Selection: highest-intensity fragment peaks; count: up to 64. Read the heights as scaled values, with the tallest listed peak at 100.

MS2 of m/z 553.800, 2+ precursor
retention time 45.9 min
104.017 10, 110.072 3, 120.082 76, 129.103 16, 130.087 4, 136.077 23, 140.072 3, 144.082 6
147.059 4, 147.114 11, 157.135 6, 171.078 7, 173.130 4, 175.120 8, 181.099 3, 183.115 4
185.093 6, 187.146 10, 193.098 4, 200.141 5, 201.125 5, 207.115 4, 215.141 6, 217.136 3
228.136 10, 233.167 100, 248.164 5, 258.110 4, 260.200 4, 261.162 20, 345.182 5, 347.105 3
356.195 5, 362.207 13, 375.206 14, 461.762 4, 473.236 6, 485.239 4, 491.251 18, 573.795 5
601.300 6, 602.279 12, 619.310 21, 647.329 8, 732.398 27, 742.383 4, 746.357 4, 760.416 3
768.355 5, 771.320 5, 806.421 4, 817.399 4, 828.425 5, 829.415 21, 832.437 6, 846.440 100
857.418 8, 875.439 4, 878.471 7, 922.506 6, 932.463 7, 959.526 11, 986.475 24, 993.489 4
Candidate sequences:
* FINLQENTK, probability 99%
Chemical formula: C49H79N13O16; Intensity explained: 68%; Backbone bonds with an ion: 8 of 8; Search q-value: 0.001; Residues whose order the peaks leave open: none
Peak annotations: 147.114 y1, 248.164 y2, 362.207 y3, 491.251 y4, 619.310 y5, 732.398 y6, 846.440 y7, 959.526 y8, 261.162 b2, 375.206 b3, 129.103 y1-H2O, 130.087 y1-NH3, 345.182 y3-NH3, 473.236 y4-H2O, 601.300 y5-H2O, 602.279 y5-NH3, 828.425 y7-H2O, 829.415 y7-NH3, 233.167 a2, 200.141 IN-CO internal, 228.136 IN internal, 258.110 QE internal, 356.195 NLQ internal, 485.239 NLQE internal, 120.082 imm F

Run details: The proteins were cleaved with trypsin. Peptides were fragmented with HCD and the spectra were recorded on Orbitrap Fusion Lumos.